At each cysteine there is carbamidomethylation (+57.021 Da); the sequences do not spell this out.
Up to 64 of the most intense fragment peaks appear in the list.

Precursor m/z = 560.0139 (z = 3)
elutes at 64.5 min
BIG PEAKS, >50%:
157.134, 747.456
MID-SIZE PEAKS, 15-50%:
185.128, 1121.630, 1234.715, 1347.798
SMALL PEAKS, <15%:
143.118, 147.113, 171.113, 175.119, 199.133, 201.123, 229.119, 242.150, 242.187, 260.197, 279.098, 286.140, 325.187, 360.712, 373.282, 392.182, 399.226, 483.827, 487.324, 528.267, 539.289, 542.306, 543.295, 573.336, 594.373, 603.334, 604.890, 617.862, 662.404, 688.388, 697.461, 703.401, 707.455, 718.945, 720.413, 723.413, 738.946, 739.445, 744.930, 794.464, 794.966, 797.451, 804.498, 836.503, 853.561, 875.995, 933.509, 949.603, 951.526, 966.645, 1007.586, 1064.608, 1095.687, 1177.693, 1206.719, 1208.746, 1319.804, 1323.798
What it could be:
- AIGLDLELRPINLLK [near certain, 99%]
Mass error: +0.6 ppm | Explained intensity: 61% | Precursor neutral mass: 1677.020 Da | Order not fixed by the main ion series: A1-I2, P10-I11
Identified fragments:
147.113,y1
260.197,y2
373.282,y3
487.324,y4
697.461,y6
853.561,y7
966.645,y8
483.827,y8^2
1095.687,y9
604.890,y10^2
1323.798,y11
662.404,y11^2
718.945,y12^2
747.456,y13^2
185.128,b2
242.150,b3
242.187,y2-18
738.946,y13-17^2
157.134,a2
143.118,internal-IG-28
171.113,internal-IG
201.123,internal-LD-28
229.119,internal-LD
286.140,internal-GLD
325.187,internal-PIN
399.226,internal-IGLD
739.445,y13-17^2 M+1

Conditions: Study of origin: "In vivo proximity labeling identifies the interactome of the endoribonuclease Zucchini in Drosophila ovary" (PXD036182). The sample originates from Drosophila melanogaster. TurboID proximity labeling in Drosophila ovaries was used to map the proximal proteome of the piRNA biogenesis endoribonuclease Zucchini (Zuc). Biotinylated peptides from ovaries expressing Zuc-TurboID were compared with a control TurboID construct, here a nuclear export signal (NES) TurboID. The sample: material: ovary; genotype: transgenic Zucchini-TurboID; treatment: bait: Zucchini-TurboID; extract: streptavidin-enriched biotinylated peptides. enzyme=trypsin. Spectra from Orbitrap Eclipse, fragmentation method HCD.